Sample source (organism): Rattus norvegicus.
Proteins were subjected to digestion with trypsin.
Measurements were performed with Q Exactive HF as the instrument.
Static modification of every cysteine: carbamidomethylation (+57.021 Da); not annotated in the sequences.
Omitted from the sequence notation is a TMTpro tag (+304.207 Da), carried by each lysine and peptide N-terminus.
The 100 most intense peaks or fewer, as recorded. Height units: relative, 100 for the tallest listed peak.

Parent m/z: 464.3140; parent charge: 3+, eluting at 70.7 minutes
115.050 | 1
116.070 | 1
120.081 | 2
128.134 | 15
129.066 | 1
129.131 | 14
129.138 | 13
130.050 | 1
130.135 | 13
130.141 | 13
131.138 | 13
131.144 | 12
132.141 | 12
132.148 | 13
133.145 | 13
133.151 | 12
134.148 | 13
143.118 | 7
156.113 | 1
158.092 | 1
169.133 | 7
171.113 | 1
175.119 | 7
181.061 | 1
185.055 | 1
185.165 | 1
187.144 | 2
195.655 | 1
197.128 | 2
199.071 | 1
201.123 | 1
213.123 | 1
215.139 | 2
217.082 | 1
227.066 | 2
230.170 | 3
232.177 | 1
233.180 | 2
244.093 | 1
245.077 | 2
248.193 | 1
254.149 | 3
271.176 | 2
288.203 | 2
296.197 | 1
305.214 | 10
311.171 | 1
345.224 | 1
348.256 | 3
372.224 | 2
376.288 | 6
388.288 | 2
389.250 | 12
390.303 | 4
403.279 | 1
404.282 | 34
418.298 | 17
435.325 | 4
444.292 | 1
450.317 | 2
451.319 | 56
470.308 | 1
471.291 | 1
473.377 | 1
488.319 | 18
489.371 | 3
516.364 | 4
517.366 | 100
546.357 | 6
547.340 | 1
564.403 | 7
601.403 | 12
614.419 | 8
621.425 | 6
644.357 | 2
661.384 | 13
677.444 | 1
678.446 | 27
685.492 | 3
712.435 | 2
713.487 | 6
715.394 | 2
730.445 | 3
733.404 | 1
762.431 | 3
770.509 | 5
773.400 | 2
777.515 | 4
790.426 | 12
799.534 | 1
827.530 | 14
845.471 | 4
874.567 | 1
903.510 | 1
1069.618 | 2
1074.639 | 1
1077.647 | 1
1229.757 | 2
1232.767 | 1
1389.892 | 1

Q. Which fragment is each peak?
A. 451.319: y(1) +K, 564.403: y(2) +I, 621.425: y(3) +G, 678.446: y(4) +G, 777.515: y(5) +V, 874.567: y(6) +P, 404.282: b(1) +V, 517.366: b(2) +L, 614.419: b(3) +P, 713.487: b(4) +V, 770.509: b(5) +G, 827.530: b(6) +G, 376.288: a(1), 489.371: a(2), 685.492: a(4), 799.534: a(6), 115.050: internal-GG, 143.118: internal-GI-CO, 169.133: internal-PV-CO, 171.113: internal-GI, 197.128: internal-PV, 254.149: internal-PVG, 311.171: internal-PVGG, 305.214: cleaved tag, 128.134: tag reporter, 129.131: tag reporter, 129.138: tag reporter, 130.135: tag reporter, 130.141: tag reporter, 131.138: tag reporter, 131.144: tag reporter, 132.141: tag reporter, 132.148: tag reporter, 133.145: tag reporter, 133.151: tag reporter, 134.148: tag reporter

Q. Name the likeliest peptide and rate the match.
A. VLPVGGIK
Certainty: 0.99
Further peaks fit a co-eluting peptide: LQDELVTLR [z=3] - 175.119: y(1), 288.203: y(2), 389.250: y(3), 488.319: y(4), 546.357: b(2), 601.403: y(5), 661.384: b(3), 730.445: y(6), 790.426: b(4), 845.471: y(7), 903.510: b(5)